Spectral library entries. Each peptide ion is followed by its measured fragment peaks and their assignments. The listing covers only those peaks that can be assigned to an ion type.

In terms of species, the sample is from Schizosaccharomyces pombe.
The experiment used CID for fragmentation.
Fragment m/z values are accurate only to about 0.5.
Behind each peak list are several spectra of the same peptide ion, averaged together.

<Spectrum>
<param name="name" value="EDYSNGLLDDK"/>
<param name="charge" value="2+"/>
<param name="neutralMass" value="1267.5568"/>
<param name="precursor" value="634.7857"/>
<mz>262.10 377.20 390.10 477.20 490.30 491.40 512.90 603.50 604.40 648.20 660.30 661.40 774.30 775.30 861.50 1007.30 1024.50</mz>
<ab>3360 7098 2246 2372 10000 1123 1765 2816 1022 4035 8112 1533 3835 1765 4528 1104 1876</ab>
<ion>"y_2" "y_3" "b_3-H2O" "b_4-H2O" "y_4" "y_4 13C" "y_9(2+)" "y_5" "y_5 13C" "b_6-H2O" "y_6" "y_6 13C" "y_7" "y_7 13C" "y_8" "b_9" "y_9"</ion>
</Spectrum>
Confidence: near certain

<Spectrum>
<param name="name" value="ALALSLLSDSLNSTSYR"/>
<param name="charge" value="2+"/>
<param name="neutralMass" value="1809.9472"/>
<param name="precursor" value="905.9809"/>
<mz>338.30 425.30 438.30 526.30 551.30 613.30 664.50 682.40 709.30 727.40 728.40 840.40 870.70 884.50 885.50 927.40 928.60 971.40 1024.50 1042.50 1043.50 1066.60 1067.40 1084.70 1085.50 1111.50 1129.50 1130.60 1242.50 1243.60 1285.60 1355.80 1368.70 1369.50 1386.60 1455.70 1473.70</mz>
<ab>1354 5401 1361 3994 3627 5730 2729 2867 2266 8608 2023 4081 3862 4974 1759 3200 1617 2235 1676 6551 1543 5053 1650 2963 1682 3255 10000 3219 4826 2370 3930 1589 2806 2086 3132 1950 1859</ab>
<ion>"y_2" "y_3" "b_5-H2O" "y_4" "b_6-H2O" "y_5" "b_7-H2O" "b_7" "y_6-H2O" "y_6" "y_6 13C" "y_7" "y_16(2+)" "b_9" "b_9 13C" "y_8" "y_8 13C" "b_10" "y_9-H2O" "y_9" "y_9 13C" "b_11-H2O" "b_11-H2O 13C" "b_11" "b_11 13C" "y_10-H2O" "y_10" "y_10 13C" "y_11" "y_11 13C" "b_13" "y_12" "b_14-H2O" "b_14-H2O 13C" "b_14" "b_15-H2O" "b_15"</ion>
</Spectrum>
Confidence: near certain

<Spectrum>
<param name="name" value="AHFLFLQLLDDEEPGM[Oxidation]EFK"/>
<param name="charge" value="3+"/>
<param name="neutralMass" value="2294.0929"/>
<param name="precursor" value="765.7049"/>
<mz>362.70 542.30 599.70 616.20 712.90 720.20 722.10 724.20 725.30 729.50 786.40 853.50 857.30 937.10 992.40 1001.70 1066.10 1075.00 1571.60 1572.70</mz>
<ab>1755 1541 1200 735 1646 855 1570 10000 2429 2299 4932 2515 734 2363 1085 2925 832 2820 879 1041</ab>
<ion>"y_6(2+)" "b_9(2+)" "b_10(2+)" "b_5" "b_12-H2O(2+)" "y_12(2+)" "b_12(2+)" "y_6" "y_6 13C" "b_6" "b_13(2+)" "y_7" "b_7" "b_16(2+)" "b_17-H2O(2+)" "b_17(2+)" "b_18-H2O(2+)" "b_18(2+)" "b_13" "b_13 13C"</ion>
</Spectrum>
Confidence: near certain

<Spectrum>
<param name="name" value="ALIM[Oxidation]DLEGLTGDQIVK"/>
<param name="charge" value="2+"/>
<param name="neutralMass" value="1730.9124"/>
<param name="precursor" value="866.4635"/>
<mz>359.30 487.40 542.30 560.30 602.40 655.40 659.40 660.40 673.30 718.00 760.40 761.40 774.40 784.40 802.40 803.40 841.40 857.50 912.50 930.50 931.50 954.40 972.40 973.40 1041.50 1055.50 1059.50 1060.60 1073.50 1074.50 1112.50 1130.50 1172.60 1173.60 1245.50 1287.60 1288.60 1355.60 1373.60 1434.70 1468.60 1486.60 1567.70 1585.70 1586.70</mz>
<ab>547 1206 632 692 1252 726 7109 509 1436 1091 9971 723 2285 1305 4307 611 1093 1039 729 10000 998 1765 5015 599 890 2720 4807 632 3093 494 668 451 1364 422 1278 1982 433 475 1229 1006 878 2015 1832 5322 1137</ab>
<ion>"y_3" "y_4" "b_5-H2O" "b_5" "y_5" "b_6-H2O" "y_6" "y_6 13C" "b_6" "y_13(2+)" "y_7" "y_7 13C" "a_7 or y_14(2+)" "b_7-H2O" "b_7" "b_7 13C" "b_8-H2O" "prec-H2O(2+)" "y_9-H2O" "y_9" "y_9 13C" "b_9-H2O" "b_9" "b_9 13C" "y_10-H2O" "b_10-H2O" "y_10" "y_10 13C" "b_10" "b_10 13C" "b_11-H2O" "b_11" "y_11" "y_11 13C" "b_12" "y_12" "y_12 13C" "b_13-H2O" "b_13" "y_13" "b_14-H2O" "b_14" "b_15-H2O" "b_15" "b_15 13C"</ion>
</Spectrum>
Confidence: near certain